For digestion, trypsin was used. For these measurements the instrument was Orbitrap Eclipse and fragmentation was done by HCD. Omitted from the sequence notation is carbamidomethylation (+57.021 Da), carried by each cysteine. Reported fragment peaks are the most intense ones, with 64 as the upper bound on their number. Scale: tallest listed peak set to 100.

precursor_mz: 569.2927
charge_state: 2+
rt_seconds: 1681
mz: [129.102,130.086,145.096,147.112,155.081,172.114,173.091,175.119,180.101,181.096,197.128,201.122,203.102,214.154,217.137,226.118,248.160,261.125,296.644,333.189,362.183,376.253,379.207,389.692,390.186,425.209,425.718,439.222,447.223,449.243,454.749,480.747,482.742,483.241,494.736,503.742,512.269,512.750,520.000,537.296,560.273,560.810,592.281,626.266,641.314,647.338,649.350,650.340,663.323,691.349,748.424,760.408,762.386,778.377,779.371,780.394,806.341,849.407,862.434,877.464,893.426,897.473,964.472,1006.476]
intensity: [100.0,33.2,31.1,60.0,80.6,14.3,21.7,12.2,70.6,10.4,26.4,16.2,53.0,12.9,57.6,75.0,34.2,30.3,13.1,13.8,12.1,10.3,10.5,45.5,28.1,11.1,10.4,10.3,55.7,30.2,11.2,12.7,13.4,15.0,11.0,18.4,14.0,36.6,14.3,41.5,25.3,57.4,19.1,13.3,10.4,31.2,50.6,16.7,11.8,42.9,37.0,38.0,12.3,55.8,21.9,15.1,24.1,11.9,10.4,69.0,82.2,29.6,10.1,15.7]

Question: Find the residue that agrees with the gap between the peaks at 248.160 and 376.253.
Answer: Observed 128.093, residue mass 128.095, matched to lysine (K).

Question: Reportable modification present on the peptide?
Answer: Modified: yes (oxidation on M2).

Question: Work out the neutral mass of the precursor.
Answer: M = (m/z − 1.00728) × 2 = 1136.571 Da.

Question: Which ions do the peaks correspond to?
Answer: {"y1": 147.112, "y2": 248.160, "y3": 376.253, "y6": 649.350, "y7": 748.424, "y8": 877.464, "y9++": 512.750, "b2": 261.125, "y1-H2O": 129.102, "y1-NH3": 130.086, "y9-H2O": 1006.476, "y9-H2O++": 503.742, "b2-CH4SO": 197.128, "b5-CH4SO": 512.269, "p-CH4SO++": 537.296}

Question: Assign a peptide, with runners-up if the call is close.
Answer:
* LM(+15.99)EVSADKTK | 99%

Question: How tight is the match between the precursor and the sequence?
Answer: Against the calculated m/z of 569.2946, the error is -3.4 ppm.